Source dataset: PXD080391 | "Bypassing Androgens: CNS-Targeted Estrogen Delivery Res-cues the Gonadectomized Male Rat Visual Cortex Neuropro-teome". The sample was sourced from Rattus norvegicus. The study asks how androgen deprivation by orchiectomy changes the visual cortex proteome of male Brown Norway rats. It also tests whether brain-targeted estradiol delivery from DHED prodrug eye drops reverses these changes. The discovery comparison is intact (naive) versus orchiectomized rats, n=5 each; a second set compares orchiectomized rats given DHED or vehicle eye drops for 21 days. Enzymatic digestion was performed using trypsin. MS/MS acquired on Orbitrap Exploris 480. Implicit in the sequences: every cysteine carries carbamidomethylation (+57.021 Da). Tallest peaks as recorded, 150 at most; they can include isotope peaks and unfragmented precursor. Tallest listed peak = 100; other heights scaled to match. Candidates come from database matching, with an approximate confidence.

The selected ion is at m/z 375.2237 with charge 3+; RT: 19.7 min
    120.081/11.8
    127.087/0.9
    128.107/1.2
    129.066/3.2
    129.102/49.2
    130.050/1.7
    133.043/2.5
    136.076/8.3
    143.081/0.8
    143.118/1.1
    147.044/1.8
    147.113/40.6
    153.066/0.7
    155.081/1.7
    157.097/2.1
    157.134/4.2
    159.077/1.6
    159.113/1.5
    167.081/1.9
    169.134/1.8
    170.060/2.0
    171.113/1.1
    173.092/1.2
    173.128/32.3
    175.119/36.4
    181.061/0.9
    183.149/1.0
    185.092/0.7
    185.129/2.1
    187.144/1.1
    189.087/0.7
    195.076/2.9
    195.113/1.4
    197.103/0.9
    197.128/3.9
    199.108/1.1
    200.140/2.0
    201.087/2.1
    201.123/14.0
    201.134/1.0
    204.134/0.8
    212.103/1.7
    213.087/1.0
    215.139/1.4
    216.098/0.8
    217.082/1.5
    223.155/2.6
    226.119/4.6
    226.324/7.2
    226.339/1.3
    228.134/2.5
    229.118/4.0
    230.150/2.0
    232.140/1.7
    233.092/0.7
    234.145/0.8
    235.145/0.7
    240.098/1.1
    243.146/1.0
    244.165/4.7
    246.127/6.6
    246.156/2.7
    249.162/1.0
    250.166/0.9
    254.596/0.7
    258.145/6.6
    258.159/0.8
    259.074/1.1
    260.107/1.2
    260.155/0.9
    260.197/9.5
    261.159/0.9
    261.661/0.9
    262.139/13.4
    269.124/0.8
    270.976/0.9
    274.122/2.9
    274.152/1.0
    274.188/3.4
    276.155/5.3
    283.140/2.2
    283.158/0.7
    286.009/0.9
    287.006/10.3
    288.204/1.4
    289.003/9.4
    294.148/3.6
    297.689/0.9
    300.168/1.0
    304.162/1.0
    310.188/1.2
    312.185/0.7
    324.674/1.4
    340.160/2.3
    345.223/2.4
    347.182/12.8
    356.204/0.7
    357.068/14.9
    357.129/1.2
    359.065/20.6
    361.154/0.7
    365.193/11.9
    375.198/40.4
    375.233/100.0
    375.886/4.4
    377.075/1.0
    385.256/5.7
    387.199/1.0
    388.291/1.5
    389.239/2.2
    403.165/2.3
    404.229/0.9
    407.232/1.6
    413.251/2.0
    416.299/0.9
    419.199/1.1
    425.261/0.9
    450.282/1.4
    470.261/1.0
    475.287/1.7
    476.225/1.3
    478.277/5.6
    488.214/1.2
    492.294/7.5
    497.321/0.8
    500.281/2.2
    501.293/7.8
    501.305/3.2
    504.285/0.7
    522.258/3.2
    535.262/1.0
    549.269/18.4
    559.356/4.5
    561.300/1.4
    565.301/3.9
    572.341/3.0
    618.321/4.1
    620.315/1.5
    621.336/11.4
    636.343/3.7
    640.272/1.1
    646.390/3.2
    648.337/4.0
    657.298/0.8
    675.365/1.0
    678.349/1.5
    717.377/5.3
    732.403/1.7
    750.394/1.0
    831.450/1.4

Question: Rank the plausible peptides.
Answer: HLNLSGNKIK (firm, 98%)

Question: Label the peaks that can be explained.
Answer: 147.113 y1 | 260.197 y2 | 388.291 y3 | 559.356 y5 | 646.390 y6 | 365.193 b3 | 478.277 b4 | 283.158 b5++ | 129.102 y1-H2O | 347.182 b3-H2O | 274.152 b5-H2O++ | 223.155 a2 | 450.282 a4

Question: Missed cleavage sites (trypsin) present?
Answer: The number of missed sites is 1: after K8.